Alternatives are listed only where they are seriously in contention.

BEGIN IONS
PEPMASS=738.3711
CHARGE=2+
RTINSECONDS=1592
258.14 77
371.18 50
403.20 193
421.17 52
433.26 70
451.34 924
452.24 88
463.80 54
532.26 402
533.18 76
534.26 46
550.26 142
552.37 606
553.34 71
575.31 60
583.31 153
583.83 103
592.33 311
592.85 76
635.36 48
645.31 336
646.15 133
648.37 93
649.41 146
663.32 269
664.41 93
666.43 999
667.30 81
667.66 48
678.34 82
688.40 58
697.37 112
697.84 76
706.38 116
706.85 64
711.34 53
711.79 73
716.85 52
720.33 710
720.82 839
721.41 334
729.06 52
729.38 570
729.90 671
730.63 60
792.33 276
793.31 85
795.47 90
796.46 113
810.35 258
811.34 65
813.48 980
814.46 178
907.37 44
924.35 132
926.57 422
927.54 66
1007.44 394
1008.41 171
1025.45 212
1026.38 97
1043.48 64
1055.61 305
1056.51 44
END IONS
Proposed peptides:
1) EYQELM[+15.9949]NTK[+304.2071]	0.99
Modifications: oxidation on M6 and a TMTpro tag on K9
Calculated monoisotopic mass: 1474.7298 Da
Precursor mass error: -1.5 ppm
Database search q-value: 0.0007
Source protein: Keratin, type II cytoskeletal 5 (KRT5, P13647)
Residues: 452-460
Taxon: Homo sapiens
Measured neutral mass: 1474.728 Da
Fragment assignments:
| m/z | ion |
|---|---|
| 666.43 | y3 |
| 813.48 | y4 |
| 451.34 | y1 |
| 552.37 | y2 |
| 729.38 | precursor-H2O(2+) |
| 926.57 | y5 |
| 532.26 | b4-H2O |
| 1007.44 | b8-H2O |
| 645.31 | b5-H2O |
| 592.33 | y7(2+) |
| 1055.61 | y6 |
| 792.33 | b6-H2O |
| 663.32 | b5 |
| 810.35 | b6 |
| 1025.45 | b8 |
| 403.20 | b3-H2O |
| 814.46 | y4 M+1 |
| 583.31 | y7-H2O(2+) |
| 649.41 | y3-NH3 |
| 550.26 | b4 |
| 646.15 | b5-H2O M+1 |
| 924.35 | b7 |
| 796.46 | y4-NH3 |
| 1026.38 | b8 M+1 |
| 648.37 | y3-H2O |
| 664.41 | b5 M+1 |
| 795.47 | y4-H2O |
| 452.24 | y1 M+1 |
| 667.30 | y3 M+1 |
| 553.34 | y2 M+1 |
| 433.26 | y1-H2O |
| 927.54 | y5 M+1 |
| 811.34 | b6 M+1 |
| 463.80 | y5(2+) |
| 421.17 | b3 |
| 635.36 | a5 |
| 907.37 | b7-NH3 |
| 1056.51 | y6 M+1 |

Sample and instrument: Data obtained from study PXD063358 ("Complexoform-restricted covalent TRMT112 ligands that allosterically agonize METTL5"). Biological source: Homo sapiens. Chemical proteomic (activity-based protein profiling) study of bicyclopyrrolidine acrylamide stereoprobes to find proteins they engage stereoselectively in human cancer cells, leading to a TRMT112 ligand that acts only in the METTL5 complex. These runs are fractions of one TMT multiplex from protein-directed ABPP in Ramos cells pretreated with non-alkyne competitors or DMSO and then with stereomatched alkyne probes. The protease here was trypsin. Fragmented by CID. Fragments were measured at unit resolution, so match them within 0.5 m/z.